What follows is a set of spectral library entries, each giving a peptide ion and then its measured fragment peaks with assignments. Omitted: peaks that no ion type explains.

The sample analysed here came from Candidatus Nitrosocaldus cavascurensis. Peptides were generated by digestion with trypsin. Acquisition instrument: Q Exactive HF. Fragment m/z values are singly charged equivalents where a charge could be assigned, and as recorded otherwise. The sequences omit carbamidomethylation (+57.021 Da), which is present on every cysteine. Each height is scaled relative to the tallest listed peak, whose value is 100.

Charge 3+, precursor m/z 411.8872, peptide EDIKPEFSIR
86.097 55 imm L/I
88.040 2 imm D
102.055 18 a(1)
120.081 83 imm F
158.093 4 y(1)-NH3
173.129 8 SI-CO internal
175.119 27 y(1)
188.121 3 y(3)^2+
199.108 13 PE-CO internal
201.124 11 SI internal
217.082 2 a(2)
226.155 10 KP internal
227.066 8 b(2)-H2O
227.103 14 PE internal
242.186 6 IK internal
271.176 4 y(2)-NH3
288.203 20 y(2)
337.186 2 KPE-H2O internal
355.198 6 KPE internal
358.208 2 y(3)-NH3
374.171 2 PEF internal
375.235 86 y(3)
429.745 4 y(7)-H2O^2+
468.246 5 b(4)-H2O
504.293 3 y(4)-H2O
505.275 2 y(4)-NH3
522.304 51 y(4)
552.806 2 y(9)^2+
565.298 10 b(5)-H2O
633.336 22 y(5)-H2O
651.346 18 y(5)
694.341 27 b(6)-H2O
730.387 17 y(6)-H2O
748.399 100 y(6)
841.409 2 b(7)-H2O
859.468 7 y(7)-NH3
876.494 33 y(7)
Reliability: confident, 99%